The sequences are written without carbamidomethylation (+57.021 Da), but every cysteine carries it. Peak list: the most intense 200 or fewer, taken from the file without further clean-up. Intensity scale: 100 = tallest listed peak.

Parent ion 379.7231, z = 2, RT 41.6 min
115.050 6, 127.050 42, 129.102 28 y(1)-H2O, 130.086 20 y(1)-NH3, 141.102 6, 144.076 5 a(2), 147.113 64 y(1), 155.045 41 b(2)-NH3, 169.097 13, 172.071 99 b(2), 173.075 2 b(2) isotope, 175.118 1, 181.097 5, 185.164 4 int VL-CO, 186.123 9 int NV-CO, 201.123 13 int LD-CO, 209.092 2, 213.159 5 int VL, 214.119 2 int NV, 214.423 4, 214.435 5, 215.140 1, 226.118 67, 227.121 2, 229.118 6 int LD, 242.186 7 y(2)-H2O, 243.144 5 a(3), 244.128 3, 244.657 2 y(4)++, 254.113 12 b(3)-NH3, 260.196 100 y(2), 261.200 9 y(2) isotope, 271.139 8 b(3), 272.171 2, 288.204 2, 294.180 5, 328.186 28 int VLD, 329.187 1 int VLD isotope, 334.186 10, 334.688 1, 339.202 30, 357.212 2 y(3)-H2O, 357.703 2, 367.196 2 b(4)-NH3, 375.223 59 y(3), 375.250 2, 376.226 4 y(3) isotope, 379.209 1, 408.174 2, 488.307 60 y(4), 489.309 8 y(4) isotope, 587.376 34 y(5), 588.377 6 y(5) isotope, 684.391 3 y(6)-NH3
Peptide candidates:
1. GNVLDIK: high, 99%
Mods: none | Calculated mass: 757.4334 Da | Matched intensity: 75% | Bonds covered: 5 of 6 | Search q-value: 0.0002 | Stretches of unproven order: G1-N2

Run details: The sample was obtained from Mus musculus. Recorded for this sample: material: brain lysate; extract: RNA pulldown eluate (biotin elution). Proteins were cut into peptides with trypsin. Measurements were performed with Q Exactive HF as the instrument.